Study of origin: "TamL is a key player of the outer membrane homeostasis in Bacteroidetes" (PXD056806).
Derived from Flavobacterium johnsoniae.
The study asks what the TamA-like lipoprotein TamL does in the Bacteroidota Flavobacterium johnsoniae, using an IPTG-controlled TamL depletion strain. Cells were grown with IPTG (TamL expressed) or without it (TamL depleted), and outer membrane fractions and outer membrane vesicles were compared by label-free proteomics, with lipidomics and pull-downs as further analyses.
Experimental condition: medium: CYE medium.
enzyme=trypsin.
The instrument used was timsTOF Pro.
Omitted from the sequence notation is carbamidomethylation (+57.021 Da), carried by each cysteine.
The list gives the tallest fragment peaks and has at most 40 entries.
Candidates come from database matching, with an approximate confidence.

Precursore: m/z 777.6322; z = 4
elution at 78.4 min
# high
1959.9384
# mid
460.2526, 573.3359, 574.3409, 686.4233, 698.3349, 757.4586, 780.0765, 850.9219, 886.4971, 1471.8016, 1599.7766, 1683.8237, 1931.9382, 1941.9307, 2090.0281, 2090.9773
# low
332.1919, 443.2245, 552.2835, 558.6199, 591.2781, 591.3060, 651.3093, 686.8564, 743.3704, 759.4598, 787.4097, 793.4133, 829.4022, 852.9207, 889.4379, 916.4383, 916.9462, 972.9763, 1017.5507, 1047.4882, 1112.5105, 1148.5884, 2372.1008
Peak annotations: 332.1919 -> y3 +ANK, 460.2526 -> y4 +Q, 573.3359 -> y5 +I, 686.4233 -> y6 +L, 757.4586 -> y7 +A, 886.4971 -> y8 +E, 1017.5507 -> y9 +M, 1148.5884 -> y10 +M, 793.4133 -> b8, 743.3704 -> b14++, 1599.7766 -> b15 +N, 850.9219 -> b16++ +T, 916.4383 -> b17++ +M, 1959.9384 -> b18 +Q, 2090.9773 -> b19 +M, 443.2245 -> y4-NH3, 916.9462 -> y16-NH3++, 552.2835 -> b11-H2O++, 1683.8237 -> b16-NH3, 1941.9307 -> b18-H2O, 1931.9382 -> a18
Peptide call: LLIHGSGDDNVHVQNTMQMMEALIQANK - 90%
Molecular formula: C130H215N39O43S3
Theoretical neutral mass: 3106.4998 Da
Error: -0.0 ppm
Share of listed intensity explained: 67%
From protein: Dipeptidyl-peptidase-4 (SAMN05444388_101522, A0A1M5GQZ5)
Protein positions: 661-688
Measured neutral mass: 3106.500 Da
Residues the ladder does not order: L1-D8, D9-Q14, A26-K28